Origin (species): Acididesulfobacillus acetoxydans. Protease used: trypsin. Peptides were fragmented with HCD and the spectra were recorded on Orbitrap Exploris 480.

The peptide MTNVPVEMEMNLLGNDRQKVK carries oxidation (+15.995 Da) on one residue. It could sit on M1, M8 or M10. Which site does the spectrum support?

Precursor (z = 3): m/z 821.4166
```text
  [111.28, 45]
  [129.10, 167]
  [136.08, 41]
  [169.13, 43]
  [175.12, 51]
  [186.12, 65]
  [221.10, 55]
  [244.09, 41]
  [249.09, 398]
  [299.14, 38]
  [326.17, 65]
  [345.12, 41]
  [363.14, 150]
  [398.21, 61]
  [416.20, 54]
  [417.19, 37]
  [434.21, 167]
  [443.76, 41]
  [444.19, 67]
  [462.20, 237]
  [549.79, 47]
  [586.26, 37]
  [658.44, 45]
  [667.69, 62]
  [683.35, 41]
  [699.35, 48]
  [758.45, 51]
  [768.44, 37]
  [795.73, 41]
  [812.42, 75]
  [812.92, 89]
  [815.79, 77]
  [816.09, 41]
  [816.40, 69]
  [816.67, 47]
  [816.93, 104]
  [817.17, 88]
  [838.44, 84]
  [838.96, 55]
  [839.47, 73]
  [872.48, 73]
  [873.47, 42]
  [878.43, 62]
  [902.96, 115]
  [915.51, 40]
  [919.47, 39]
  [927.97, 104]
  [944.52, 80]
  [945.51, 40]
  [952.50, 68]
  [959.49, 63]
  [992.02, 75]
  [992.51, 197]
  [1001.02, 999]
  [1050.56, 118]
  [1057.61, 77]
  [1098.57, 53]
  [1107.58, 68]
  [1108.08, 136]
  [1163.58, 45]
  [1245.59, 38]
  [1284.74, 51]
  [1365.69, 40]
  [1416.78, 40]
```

b2 at 249.09, b4 at 462.20 and y17++ at 1001.02 can be matched with the modification on M1, but not with it on M8. The assignment to M1 agrees with b2 at 249.09, b4 at 462.20 and y17++ at 1001.02, while the assignment to M10 does not. Site assignment: M1 (M(+15.99)TNVPVEMEMNLLGNDRQKVK).

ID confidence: confident
Annotation: 658.44 y5 | 1057.61 y9 | 1284.74 y11 | 838.44 y14++ | 902.96 y15++ | 952.50 y16++ | 1001.02 y17++ | 1050.56 y18++ | 1107.58 y19++ | 249.09 b2 | 363.14 b3 | 462.20 b4 | 129.10 y1-H2O | 992.02 y17-H2O++ | 992.51 y17-NH3++ | 1098.57 y19-H2O++ | 299.14 b3-CH4SO | 345.12 b3-H2O | 398.21 b4-CH4SO | 444.19 b4-H2O | 221.10 a2 | 434.21 a4 | 326.17 int PVE | 586.26 int PVEME | 1108.08 y19++ iso1